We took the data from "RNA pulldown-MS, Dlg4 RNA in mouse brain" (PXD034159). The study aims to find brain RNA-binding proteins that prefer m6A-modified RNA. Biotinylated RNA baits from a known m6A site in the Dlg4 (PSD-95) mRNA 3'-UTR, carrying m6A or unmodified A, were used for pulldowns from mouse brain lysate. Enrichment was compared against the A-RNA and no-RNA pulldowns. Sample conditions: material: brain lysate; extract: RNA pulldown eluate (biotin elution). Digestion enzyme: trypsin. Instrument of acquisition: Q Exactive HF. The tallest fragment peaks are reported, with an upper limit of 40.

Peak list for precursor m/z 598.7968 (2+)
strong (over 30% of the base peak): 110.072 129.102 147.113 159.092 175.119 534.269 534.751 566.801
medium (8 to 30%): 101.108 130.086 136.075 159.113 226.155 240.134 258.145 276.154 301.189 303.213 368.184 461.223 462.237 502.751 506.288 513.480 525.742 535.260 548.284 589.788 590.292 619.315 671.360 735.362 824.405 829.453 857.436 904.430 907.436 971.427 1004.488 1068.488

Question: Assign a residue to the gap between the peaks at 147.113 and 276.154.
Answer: The gap amounts to 129.041; the matching residue is glutamate (E) at residue mass 129.043.

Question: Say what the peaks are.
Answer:
- 147.113: y_1
- 276.154: y_2
- 462.237: y_3
- 824.405: y_7
- 1068.488: y_9
- 534.751: y_9++
- 226.155: b_2
- 735.362: b_7
- 368.184: b_7++
- 461.223: b_8++
- 525.742: b_9++
- 129.102: y_1-H2O
- 130.086: y_1-NH3
- 258.145: y_2-H2O
- 907.436: y_8-CH4SO
- 1004.488: y_9-CH4SO
- 502.751: y_9-CH4SO++
- 671.360: b_7-CH4SO
- 857.436: b_8-CH4SO
- 101.108: a_1
- 566.801: precursor-CH4SO++
- 589.788: precursor-H2O++
- 110.072: imm H
- 159.092: imm W
- 590.292: precursor-H2O++ M+1

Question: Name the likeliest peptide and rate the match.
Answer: KPM[Oxidation]GPAHWEK
Match probability: 0.99

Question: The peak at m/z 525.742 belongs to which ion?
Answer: m/z 525.742, ion b_9++, the first 9 residues (KPMGPAHWE), charge 2+.

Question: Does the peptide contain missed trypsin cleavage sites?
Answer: Missed cleavages: none.